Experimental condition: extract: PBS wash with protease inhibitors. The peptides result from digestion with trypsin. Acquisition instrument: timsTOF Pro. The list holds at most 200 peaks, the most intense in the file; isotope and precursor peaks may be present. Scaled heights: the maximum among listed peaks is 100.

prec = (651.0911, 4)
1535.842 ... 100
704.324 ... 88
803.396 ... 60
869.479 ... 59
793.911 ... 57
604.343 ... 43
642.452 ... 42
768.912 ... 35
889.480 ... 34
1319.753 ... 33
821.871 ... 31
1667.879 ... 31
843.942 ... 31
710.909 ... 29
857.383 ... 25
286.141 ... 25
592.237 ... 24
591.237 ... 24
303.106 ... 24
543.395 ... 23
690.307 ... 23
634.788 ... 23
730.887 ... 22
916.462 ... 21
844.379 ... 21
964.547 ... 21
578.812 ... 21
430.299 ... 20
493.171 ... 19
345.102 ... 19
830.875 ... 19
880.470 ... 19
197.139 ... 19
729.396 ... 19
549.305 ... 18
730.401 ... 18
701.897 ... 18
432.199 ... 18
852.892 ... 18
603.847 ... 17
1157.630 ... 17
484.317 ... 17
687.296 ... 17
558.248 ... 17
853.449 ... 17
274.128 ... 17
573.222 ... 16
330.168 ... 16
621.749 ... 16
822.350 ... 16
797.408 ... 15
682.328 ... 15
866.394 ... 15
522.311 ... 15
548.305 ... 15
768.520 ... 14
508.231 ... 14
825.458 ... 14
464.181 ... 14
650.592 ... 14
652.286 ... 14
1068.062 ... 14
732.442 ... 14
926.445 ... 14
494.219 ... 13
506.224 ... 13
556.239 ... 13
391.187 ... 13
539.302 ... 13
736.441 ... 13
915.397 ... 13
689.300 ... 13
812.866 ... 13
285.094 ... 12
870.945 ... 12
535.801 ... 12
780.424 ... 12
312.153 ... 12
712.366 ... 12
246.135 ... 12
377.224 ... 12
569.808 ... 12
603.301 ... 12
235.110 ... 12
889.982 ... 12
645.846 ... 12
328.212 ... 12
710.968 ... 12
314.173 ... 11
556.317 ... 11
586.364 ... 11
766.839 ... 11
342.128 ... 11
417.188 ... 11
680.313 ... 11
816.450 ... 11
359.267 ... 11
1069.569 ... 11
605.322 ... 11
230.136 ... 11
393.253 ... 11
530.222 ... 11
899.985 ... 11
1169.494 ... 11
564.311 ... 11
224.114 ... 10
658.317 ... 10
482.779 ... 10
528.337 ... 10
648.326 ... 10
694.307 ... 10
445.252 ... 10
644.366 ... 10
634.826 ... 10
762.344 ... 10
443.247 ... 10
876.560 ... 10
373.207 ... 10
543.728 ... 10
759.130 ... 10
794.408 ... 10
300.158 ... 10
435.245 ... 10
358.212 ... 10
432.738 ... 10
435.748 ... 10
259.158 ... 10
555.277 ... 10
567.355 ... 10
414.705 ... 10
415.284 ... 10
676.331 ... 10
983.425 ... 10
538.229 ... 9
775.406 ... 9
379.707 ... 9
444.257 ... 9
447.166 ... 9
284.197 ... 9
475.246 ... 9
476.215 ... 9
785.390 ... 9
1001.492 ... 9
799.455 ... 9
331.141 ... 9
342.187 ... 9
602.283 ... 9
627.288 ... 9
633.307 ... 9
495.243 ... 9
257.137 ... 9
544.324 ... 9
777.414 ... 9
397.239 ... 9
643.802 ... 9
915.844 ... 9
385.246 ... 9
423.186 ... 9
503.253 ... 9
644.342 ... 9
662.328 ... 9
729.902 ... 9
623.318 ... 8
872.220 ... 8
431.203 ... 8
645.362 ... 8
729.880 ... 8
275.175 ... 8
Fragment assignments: y2+ 275.175, int VEG 286.141, int N[+0.9840]DN 345.102, y3-H2O+ 358.212, y8++ 435.245, y8++ isotope 435.748, int DNFV 476.215, y5+ 548.305, y11-H2O++ 569.808, y11++ 578.812, y12++ 644.342, y6-NH3+ 644.366, a6+ 676.331, b6-NH3+ 687.296, b6+ 704.324, y14++ 729.396, y14++ isotope 729.902, b7-H2O+ 785.390, y15++ 793.911, y15++ isotope 794.408, b7+ 803.396, y8+ 869.479, y17++ 899.985, b8+ 916.462, y16-H2O+ 1667.879
Putative peptide: VIN[+0.9840]DNFVIVEGLMSTVHAITATQK (60%) / VINDN[+0.9840]FVIVEGLMSTVHAITATQK (25%)
Observed mass: 2600.335 Da